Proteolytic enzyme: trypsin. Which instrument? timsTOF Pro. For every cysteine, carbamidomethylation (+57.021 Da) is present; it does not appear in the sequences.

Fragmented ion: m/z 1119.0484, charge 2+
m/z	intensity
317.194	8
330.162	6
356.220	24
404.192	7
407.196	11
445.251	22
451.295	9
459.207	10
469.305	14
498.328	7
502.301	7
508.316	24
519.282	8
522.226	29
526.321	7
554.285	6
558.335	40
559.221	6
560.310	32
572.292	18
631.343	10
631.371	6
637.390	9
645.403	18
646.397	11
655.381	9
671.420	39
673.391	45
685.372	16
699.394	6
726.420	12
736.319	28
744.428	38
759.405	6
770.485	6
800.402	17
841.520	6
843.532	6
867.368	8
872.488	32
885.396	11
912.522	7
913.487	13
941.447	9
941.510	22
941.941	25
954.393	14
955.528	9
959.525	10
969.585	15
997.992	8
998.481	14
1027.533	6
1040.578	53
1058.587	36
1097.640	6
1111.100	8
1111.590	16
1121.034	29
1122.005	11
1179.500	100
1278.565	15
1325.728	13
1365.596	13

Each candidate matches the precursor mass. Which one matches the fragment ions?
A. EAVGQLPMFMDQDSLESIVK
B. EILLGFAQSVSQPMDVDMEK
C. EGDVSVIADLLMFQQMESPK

(B)
Ion types: b and y; matched: 0 for A, 17 for B and 0 for C.

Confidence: 99%
Annotated peaks: 1179.500 y10; 1040.578 b10-H2O; 673.391 b6; 744.428 b7; 1058.587 b10; 872.488 b8; 522.226 y4; 736.319 y6; 356.220 b3; 508.316 b5-H2O; 941.510 b9-H2O; 1278.565 y11; 469.305 b4; 1365.596 y12; 726.420 b7-H2O; 407.196 y3; 959.525 b9; 655.381 b6-H2O; 451.295 b4-H2O; 941.447 y17++; 997.992 y18++; 867.368 y7; 526.321 b5; 498.328 a5; 404.192 GFAQ internal